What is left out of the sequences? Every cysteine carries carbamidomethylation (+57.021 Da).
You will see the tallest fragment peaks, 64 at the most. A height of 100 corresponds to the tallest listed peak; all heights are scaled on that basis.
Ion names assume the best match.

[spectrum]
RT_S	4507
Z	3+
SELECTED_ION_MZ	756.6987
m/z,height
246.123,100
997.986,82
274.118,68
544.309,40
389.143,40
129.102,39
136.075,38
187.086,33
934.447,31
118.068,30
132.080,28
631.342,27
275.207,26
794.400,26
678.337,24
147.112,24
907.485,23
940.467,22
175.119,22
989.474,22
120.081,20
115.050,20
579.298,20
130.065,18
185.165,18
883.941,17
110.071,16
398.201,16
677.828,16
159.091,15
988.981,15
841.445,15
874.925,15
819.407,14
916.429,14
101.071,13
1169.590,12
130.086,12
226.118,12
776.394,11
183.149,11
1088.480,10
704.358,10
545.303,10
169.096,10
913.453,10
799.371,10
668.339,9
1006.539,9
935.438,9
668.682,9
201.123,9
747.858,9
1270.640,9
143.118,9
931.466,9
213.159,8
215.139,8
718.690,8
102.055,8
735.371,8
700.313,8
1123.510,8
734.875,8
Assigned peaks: 147.11 y1 +K | 275.21 y2 +K | 544.31 y5 +PGD | 631.34 y6 +S | 794.40 y7 +Y | 907.49 y8 +L | 1006.54 y9 +V | 704.36 y12++ +HTY | 819.41 y14++ +TE | 883.94 y15++ +E | 940.47 y16++ +L | 997.99 y17++ +D | 274.12 b2 +SW | 389.14 b3 +D | 129.10 y1-H2O | 130.09 y1-NH3 | 776.39 y7-H2O | 874.93 y15-H2O++ | 931.47 y16-H2O++ | 988.98 y17-H2O++ | 989.47 y17-NH3++ | 246.12 a2 | 185.17 VL-CO internal | 213.16 VL internal | 398.20 PGDK internal | 102.06 immonium E | 110.07 immonium H | 136.08 immonium Y | 159.09 immonium W
Best match: SWDLETEHTYVLYSPGDKK - 0.99
Molecular formula: C103H150N24O34
Observed mass: 2267.074 Da

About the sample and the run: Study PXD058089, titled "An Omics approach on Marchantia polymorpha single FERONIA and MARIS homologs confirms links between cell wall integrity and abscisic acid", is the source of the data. The sample originates from Marchantia polymorpha. The sample: run type: fraction series; material: thallus with rhizoids; pooled conditions: Tak-1, Tak-2, Mpfer-1, Mpmri-1; extract: strong cation exchange fractionation; fraction: SCX fraction 8. Proteolytic enzyme: trypsin. Mass spectrometer: Q Exactive Plus. Fragmentation method: HCD.